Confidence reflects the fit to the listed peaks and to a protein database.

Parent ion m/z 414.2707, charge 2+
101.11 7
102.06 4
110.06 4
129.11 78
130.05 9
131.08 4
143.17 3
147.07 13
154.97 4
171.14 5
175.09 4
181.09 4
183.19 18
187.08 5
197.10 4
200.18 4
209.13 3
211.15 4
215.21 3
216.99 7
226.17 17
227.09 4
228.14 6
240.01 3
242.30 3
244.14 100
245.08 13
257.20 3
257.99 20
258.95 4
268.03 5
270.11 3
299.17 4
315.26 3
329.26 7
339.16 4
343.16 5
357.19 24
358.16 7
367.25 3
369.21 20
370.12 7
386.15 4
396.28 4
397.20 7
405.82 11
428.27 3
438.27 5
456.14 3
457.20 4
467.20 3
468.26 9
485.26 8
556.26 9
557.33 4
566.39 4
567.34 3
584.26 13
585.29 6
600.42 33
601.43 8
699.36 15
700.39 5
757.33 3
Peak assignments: 147.07: y1 +K, 244.14: y2 +P, 343.16: y3 +V, 600.42: y6 +SVA, 699.36: y7 +V, 228.14: b2 +KV, 315.26: b3 +S, 485.26: b5 +VA, 584.26: b6 +V, 129.11: y1-H2O, 226.17: y2-H2O, 211.15: b2-NH3, 467.20: b5-H2O, 468.26: b5-NH3, 566.39: b6-H2O, 101.11: a1, 200.18: a2, 585.29: b6 M+1, 601.43: y6 M+1, 700.39: y7 M+1
Best hit: KVSVAVPK (secure)
Theoretical neutral mass: 826.5276 Da
Error: -1.0 ppm
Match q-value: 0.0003
Protein: Isoform 12 of Titin (TTN, Q8WZ42-12)
Taxon: Homo sapiens

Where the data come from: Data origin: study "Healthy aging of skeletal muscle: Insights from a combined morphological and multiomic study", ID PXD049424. In terms of species, the sample is from Homo sapiens. Experimental condition: material: skeletal muscle biopsy; clinical group: healthy (no neuromuscular disorder); extract: whole tissue protein lysate, tryptic digest. Proteolysis was carried out with trypsin. Instrument = Orbitrap Fusion Lumos; fragmentation = HCD. Fragment m/z values are accurate only to about 0.5.